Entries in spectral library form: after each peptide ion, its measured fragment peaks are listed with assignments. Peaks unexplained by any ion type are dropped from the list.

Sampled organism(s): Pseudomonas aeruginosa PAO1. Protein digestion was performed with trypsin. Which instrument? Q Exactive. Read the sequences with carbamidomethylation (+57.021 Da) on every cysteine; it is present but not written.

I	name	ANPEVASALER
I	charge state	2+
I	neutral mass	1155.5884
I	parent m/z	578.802
84.045	2 "imm E-H2O"
86.097	22 "imm L/I"
158.092	7 "a2"
169.061	17 "b2-NH3"
175.119	23 "y1"
186.087	26 "b2"
199.108	34 "PE-CO internal"
212.103	3 "NP internal"
227.102	76 "PE internal"
266.113	2 "b3-NH3"
283.139	1 "b3"
304.162	4 "y2"
326.171	28 "PEV internal"
395.156	11 "b4-NH3"
397.207	7 "PEVA internal"
400.223	1 "y3-NH3"
412.182	4 "b4"
417.246	7 "y3"
477.256	10 "y9-H2O 2+"
484.243	2 "PEVAS internal"
486.261	100 "y9 2+"
488.283	12 "y4"
494.227	5 "b5-NH3"
575.315	38 "y5"
646.352	79 "y6"
745.423	79 "y7"
856.451	2 "y8-H2O"
874.463	30 "y8"
971.515	49 "y9"
END
Certainty: 99%